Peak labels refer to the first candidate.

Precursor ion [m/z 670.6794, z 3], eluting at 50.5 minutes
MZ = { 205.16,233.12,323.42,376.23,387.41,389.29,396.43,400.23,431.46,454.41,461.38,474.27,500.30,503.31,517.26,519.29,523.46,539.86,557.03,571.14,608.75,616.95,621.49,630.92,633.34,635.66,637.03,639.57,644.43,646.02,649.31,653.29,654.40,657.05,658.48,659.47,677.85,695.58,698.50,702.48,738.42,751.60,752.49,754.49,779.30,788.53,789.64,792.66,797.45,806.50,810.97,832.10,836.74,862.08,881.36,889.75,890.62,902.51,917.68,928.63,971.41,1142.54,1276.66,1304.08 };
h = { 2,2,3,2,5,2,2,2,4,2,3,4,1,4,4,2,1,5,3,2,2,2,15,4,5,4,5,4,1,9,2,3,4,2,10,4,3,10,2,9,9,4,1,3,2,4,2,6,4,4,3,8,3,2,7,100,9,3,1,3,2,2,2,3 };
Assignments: 387.41 is y3, 474.27 is y4, 621.49 is y5, 646.02 is y11++, 788.53 is y14++, 832.10 is y15++, 889.75 is y16++, 233.12 is b2, 630.92 is b12++, 695.58 is b13++, 205.16 is a2, 702.48 is y12++ or b7-H2O
Match: TMDSTALSPDKLEFSVLR
ID confidence: confident, 99%
Modified residues: none
Calculated mass: 2009.0139 Da
Precursor error: +1.2 ppm
Share of listed intensity explained: 50%
Cleavages seen: 8 of 17
Protein match: Proteasome subunit alpha type (ACA1_170940, L8HH61)
Observed mass: 2009.016 Da

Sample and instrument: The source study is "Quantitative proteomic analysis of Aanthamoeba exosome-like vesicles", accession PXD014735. Source organism: Acanthamoeba castellanii. Digestion was done with trypsin. The peptide ions were fragmented by CID; the mass spectrometer was LTQ Orbitrap. Fragment tolerance: 0.5 m/z.